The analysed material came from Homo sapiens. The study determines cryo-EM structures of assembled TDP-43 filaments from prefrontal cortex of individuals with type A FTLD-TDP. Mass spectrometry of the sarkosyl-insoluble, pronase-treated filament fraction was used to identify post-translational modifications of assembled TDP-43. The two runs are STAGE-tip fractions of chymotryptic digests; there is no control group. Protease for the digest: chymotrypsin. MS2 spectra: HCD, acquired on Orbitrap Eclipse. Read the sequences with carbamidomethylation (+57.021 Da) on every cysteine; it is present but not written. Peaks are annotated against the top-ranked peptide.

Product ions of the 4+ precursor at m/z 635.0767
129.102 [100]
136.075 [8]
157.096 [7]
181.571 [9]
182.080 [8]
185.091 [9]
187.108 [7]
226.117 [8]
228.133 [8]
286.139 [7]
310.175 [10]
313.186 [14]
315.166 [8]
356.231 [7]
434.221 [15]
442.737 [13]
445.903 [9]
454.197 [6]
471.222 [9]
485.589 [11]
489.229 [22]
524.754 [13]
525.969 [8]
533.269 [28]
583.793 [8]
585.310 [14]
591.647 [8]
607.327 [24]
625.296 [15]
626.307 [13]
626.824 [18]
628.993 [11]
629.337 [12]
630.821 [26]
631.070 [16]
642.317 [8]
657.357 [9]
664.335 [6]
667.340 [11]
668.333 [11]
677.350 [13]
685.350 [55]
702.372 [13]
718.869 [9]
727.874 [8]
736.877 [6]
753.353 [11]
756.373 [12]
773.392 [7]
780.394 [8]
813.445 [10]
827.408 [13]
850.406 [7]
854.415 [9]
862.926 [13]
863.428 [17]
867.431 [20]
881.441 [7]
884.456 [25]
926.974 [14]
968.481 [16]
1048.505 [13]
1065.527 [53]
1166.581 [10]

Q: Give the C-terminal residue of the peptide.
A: The residue is tyrosine (Y).

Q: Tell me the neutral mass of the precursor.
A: The m/z less the proton mass (1.00728), all multiplied by 4, is 2536.278 Da.

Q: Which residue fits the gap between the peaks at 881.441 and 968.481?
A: For a gap of 87.040, the match is serine (S), with residue mass 87.032.

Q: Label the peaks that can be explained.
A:
129.102	GV-CO internal
136.075	Y immonium
157.096	GV internal
182.080	y1
185.091	SP internal
228.133	AGV internal
286.139	GVE internal
310.175	y2
313.186	PSK internal
315.166	b3
356.231	VKAG internal
471.222	b5-H2O
489.229	b5
524.754	y9-NH3^2
533.269	y9^2
583.793	y10^2
585.310	b12^2
625.296	y5
626.824	b13-H2O^2
630.821	precursor-NH3^4
631.070	precursor-NH3^4+i
642.317	PSKQSN internal
657.357	a7
667.340	b20^3
668.333	b7-NH3
677.350	b14-H2O^2
685.350	b7
727.874	b15-H2O^2
736.877	b15^2
753.353	y6
813.445	b8
827.408	y15^2
854.415	y16-NH3^2
862.926	y16^2
863.428	y7-H2O
881.441	y7
884.456	b18-NH3^2
926.974	y17^2
968.481	y8
1048.505	y9-NH3
1065.527	y9
1166.581	y10

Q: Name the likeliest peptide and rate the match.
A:
1. KADSSPVKAGVETTTPSKQSNNKY [near certain]

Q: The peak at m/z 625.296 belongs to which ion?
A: The peak at m/z 625.296 comes from y5, that is, the last 5 residues (SNNKY), charge 1+.

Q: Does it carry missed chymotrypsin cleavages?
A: None present.

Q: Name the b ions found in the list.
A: b3, b5, b7, b8, b12, b15 and b20.